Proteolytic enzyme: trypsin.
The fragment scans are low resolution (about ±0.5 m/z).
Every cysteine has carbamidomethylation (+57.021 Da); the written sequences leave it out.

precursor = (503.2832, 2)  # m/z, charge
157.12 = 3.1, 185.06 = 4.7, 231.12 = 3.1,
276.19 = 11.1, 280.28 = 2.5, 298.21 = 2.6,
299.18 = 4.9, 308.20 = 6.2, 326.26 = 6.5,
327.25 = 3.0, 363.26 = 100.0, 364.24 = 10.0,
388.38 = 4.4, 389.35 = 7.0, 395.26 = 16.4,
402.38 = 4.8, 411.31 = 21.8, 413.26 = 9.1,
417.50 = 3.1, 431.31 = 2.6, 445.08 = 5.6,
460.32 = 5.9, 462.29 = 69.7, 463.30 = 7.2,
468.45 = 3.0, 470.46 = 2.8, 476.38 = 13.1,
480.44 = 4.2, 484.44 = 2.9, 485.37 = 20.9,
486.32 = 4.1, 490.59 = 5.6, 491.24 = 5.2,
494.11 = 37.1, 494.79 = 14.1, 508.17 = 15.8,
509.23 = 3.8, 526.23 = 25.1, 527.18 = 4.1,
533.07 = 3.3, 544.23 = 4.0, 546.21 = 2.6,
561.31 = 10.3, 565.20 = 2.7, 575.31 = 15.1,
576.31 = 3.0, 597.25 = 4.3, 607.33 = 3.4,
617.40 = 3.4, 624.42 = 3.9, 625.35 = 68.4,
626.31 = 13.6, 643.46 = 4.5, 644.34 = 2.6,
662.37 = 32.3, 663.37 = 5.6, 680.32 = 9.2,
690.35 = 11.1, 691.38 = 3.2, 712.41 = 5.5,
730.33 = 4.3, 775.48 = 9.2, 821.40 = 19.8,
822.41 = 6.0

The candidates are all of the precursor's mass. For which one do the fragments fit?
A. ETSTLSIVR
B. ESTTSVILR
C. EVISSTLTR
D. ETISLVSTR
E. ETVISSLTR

Chosen: D (ETISLVSTR). Looking at matched b and y ions, we get 3 for A, 1 for B, 5 for C, 12 for D and 8 for E.

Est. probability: 99%
Fragment matches: 276.19: y2 +TR, 363.26: y3 +S, 462.29: y4 +V, 575.31: y5 +L, 662.37: y6 +S, 775.48: y7 +I, 231.12: b2 +ET, 431.31: b4 +IS, 544.23: b5 +L, 643.46: b6 +V, 730.33: b7 +S, 157.12: y1-18, 326.26: b3-18, 413.26: b4-18, 526.23: b5-18, 625.35: b6-18, 712.41: b7-18, 494.11: precursor-18^2, 364.24: y3 iso1, 463.30: y4 iso1, 527.18: b5-18 iso1, 576.31: y5 iso1, 626.31: b6-18 iso1, 663.37: y6 iso1